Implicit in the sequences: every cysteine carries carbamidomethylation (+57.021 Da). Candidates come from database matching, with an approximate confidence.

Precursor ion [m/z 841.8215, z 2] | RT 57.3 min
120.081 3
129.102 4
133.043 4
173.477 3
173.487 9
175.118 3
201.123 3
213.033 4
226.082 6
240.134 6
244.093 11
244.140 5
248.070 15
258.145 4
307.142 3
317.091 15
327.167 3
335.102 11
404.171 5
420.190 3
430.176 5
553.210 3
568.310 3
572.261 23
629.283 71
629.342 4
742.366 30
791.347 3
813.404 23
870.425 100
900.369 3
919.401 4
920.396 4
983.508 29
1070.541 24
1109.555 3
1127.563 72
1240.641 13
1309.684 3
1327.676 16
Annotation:
- imm(F), 120.081
- y1-H2O, 129.102
- imm(C(cam)), 133.043
- y2, 307.142
- y4, 553.210
- y7, 900.369
Possible sequences:
1) M[+15.9949]ACGAEFSM[+15.9949]IMDCK (55%)
2) something else (45%)

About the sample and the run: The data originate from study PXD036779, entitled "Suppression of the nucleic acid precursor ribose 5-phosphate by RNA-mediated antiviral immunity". The sample was taken from Homo sapiens. Recorded for this sample: strain: HEK293 (PKR suppressed); material: cells; time: 48 h after transfection; extract: GFP-Trap pull-down, tryptic digest. Peptides were produced with trypsin as the protease. Note that the instrument was Orbitrap Fusion.